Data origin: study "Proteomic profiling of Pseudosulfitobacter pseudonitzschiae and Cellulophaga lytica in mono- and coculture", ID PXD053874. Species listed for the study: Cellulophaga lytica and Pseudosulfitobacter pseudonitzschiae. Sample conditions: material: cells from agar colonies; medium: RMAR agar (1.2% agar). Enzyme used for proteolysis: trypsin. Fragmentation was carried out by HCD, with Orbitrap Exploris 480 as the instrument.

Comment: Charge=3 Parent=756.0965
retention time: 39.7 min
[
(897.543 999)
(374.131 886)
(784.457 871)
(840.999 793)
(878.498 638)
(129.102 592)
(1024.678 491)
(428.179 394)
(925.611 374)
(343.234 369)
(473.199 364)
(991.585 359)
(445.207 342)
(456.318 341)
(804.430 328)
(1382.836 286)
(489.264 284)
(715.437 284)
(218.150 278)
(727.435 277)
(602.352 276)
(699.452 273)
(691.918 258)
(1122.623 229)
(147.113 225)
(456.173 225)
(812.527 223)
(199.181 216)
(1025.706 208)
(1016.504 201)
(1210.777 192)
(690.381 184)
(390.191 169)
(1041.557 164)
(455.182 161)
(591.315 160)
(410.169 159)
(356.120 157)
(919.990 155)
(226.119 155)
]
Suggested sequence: DSNGVIINAGDSVVLIKDLPVK
Estimated probability: 99%
Modifications: none | Formula: C100H172N26O33 | Theoretical neutral mass: 2265.2580 Da | Error: +4.3 ppm | Explained intensity: 61% | Cleavages seen: 13 of 21 | Organism: Cellulophaga lytica
Peak labels:
[
(897.543 999) y(17)(2+)
(374.131 886) b(4)
(784.457 871) y(15)(2+)
(840.999 793) y(16)(2+)
(878.498 638) ?
(129.102 592) y(1)-18
(1024.678 491) y(9)
(428.179 394) ?
(925.611 374) y(8)
(343.234 369) y(3)
(473.199 364) b(5)
(991.585 359) ?
(445.207 342) a(5)
(456.318 341) y(4)
(804.430 328) ?
(1382.836 286) y(13)
(489.264 284) ?
(715.437 284) ?
(218.150 278) ?
(727.435 277) y(14)(2+)
(602.352 276) ?
(699.452 273) ?
(691.918 258) y(13)(2+)
(1122.623 229) ?
(147.113 225) y(1)
(456.173 225) b(5)-17
(812.527 223) y(7)
(199.181 216) ?
(1025.706 208) ?
(1016.504 201) ?
(1210.777 192) y(11)
(690.381 184) ?
(390.191 169) ?
(1041.557 164) ?
(455.182 161) ?
(591.315 160) ?
(410.169 159) ?
(356.120 157) b(4)-18
(919.990 155) ?
(226.119 155) ?
]
Looks chimeric with: LADKYVNPDKMIYLIVGDAK, charge 3, m/z 756.08; its peaks: y(2) 218.15, y(5) 489.26, b(5) 591.32, y(6) 602.35, b(6) 690.38, y(7) 715.44, b(7) 804.43, y(8) 878.50, y(9) 991.59, b(9) 1016.50, y(10) 1122.62